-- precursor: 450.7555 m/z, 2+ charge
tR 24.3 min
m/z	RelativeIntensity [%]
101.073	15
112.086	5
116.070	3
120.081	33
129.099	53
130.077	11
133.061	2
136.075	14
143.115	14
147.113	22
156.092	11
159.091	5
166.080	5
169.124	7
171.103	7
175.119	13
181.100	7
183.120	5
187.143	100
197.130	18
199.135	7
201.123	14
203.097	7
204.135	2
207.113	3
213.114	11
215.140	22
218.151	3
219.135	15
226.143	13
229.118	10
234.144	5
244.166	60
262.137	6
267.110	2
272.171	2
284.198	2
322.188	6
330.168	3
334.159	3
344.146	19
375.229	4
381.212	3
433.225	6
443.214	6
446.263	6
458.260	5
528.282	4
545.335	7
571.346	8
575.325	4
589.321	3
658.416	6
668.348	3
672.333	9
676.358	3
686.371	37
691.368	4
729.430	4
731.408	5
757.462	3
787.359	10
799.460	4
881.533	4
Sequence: TLDIDVPK (99%)
Formula: C40H69N9O14
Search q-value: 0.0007
Neutral mass: 899.496 Da
Order taken from the database: D5-V6
What each peak is: 187.143 is a2, 244.166 is y2, 686.371 is y6, 147.113 is y1, 215.140 is b2, 344.146 is int. DID, 197.130 is b2-18, 571.346 is y5, 443.214 is int. DIDV, 458.260 is y4, 799.460 is y7, 330.168 is b3

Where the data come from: Enzymatic digestion was performed using trypsin.